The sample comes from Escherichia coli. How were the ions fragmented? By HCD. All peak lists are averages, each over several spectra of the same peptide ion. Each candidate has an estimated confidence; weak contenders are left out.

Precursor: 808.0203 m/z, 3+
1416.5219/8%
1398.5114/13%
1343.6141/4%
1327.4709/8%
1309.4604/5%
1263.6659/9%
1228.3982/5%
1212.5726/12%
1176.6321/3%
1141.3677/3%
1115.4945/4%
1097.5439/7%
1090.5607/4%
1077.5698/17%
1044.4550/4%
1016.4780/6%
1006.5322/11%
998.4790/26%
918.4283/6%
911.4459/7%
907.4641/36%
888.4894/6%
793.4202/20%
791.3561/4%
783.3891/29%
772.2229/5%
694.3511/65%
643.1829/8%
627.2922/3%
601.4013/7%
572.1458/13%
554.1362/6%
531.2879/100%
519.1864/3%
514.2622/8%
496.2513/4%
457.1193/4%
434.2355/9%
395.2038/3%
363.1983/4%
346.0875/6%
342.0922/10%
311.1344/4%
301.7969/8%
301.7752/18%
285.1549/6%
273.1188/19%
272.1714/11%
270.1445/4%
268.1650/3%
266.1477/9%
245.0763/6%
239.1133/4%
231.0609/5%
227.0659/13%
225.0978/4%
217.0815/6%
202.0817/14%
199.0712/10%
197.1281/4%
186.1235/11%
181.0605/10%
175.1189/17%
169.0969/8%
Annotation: 169.0969 [internal PA]; 175.1189 [y1]; 217.0815 [a2]; 225.0978 [internal HS]; 227.0659 [b2-H2O]; 231.0609 [internal DD]; 239.1133 [internal TH]; 245.0763 [b2]; 266.1477 [y5^2+]; 270.1445 [internal PAT]; 285.1549 [internal AVN]; 342.0922 [b3-H2O]; 346.0875 [internal DDD]; 363.1983 [y3]; 395.2038 [internal HSVA]; 434.2355 [y4]; 457.1193 [b4-H2O]; 514.2622 [y5-NH3]; 531.2879 [y5]; 572.1458 [b5-H2O]; 643.1829 [b6-H2O]; 694.3511 [y6]; 772.2229 [b7-H2O]; 793.4202 [y7]; 907.4641 [y8]; 1006.5322 [y9]; 1077.5698 [y10]; 1141.3677 [b10-H2O]; 1176.6321 [y11]; 1228.3982 [b11-H2O]; 1263.6659 [y12]; 1327.4709 [b12-H2O]; 1398.5114 [b13-H2O]; 1416.5219 [b13]
Candidates, best first:
- EDDDDAEMTHSVAVNVYPATSR | 99%
Mods: none
Theoretical neutral mass: 2421.0390 Da
Bond coverage: 12 of 21
Residues the ladder does not order: E1-D2, D3-H10, T20-S21